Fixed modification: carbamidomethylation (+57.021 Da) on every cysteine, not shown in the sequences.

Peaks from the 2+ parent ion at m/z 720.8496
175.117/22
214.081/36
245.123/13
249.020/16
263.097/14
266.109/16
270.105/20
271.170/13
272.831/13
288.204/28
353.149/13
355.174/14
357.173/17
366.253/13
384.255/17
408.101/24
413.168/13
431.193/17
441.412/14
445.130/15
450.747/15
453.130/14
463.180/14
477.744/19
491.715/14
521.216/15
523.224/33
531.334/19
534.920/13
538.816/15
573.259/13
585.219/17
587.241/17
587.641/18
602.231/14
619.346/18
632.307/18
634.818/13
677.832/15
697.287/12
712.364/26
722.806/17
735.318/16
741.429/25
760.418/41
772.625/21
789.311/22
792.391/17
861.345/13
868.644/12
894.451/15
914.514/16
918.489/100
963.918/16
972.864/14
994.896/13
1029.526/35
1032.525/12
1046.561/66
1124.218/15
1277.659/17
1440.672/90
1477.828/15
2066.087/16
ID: SSGYQSATEELIR
Probability correct: 80%
Lower-ranked matches: another sequence or form (20%)
Observed mass: 1439.685 Da
Fragment ions: 175.12: y1 +R, 288.20: y2 +I, 760.42: y6, 918.49: y8 +SA, 1046.56: y9 +Q, 523.22: b5, 384.26: y3-NH3, 450.75: y8-H2O^2+, 1029.53: y9-NH3, 214.08: b3-H2O

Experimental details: Biological source: Halobacterium salinarum NRC-1. Protein cleavage by trypsin. Spectrometer: maXis.